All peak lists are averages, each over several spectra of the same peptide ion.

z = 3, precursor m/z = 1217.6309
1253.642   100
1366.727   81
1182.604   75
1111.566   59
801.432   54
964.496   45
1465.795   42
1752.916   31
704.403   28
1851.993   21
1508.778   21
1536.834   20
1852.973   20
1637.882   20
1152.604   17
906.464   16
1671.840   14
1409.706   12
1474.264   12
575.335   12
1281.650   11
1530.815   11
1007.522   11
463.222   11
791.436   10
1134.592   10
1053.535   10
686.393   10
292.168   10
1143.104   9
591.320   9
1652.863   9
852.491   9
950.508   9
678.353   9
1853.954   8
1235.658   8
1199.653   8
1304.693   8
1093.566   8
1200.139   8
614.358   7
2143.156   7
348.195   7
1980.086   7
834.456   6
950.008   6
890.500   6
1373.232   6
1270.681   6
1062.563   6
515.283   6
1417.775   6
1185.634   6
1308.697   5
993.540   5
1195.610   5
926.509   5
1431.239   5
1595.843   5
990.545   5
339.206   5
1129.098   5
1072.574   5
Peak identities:
292.17  YK internal
348.20  b3
463.22  b4
575.34  y4
591.32  b5
686.39  b6-H2O
704.40  b6
791.44  b7
801.43  y6
906.46  b8
950.01  b16++
950.51  b16++ M+1
964.50  y7
990.55  y17++
1007.52  b17++
1053.54  b9
1093.57  b19++
1111.57  y8
1134.59  b10-H2O
1143.10  b20++
1152.60  b10
1182.60  y9
1185.63  y20++
1253.64  y10
1270.68  b23++
1281.65  b11
1366.73  y11
1373.23  y23++
1409.71  b12
1465.80  y12
1474.26  b26++
1508.78  b13
1530.82  y26++
1536.83  y13
1637.88  y14
1671.84  b14
1752.92  y15
1851.99  y16
1852.97  y16 M+1
1853.95  y16 M+2
1980.09  y17
2143.16  y18
Putative peptide: SFIDKLSDFVEQVYKVDTAVIAAFYPEWLTR
How sure: 99%
Modified residues: none
Calculated mass: 3649.8708 Da
Explained intensity: 86%
Backbone bonds with an ion: 25 of 30
Order taken from the database: S1-I3, W28-R31

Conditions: Material from Escherichia coli was analysed. MS/MS fragmentation: HCD.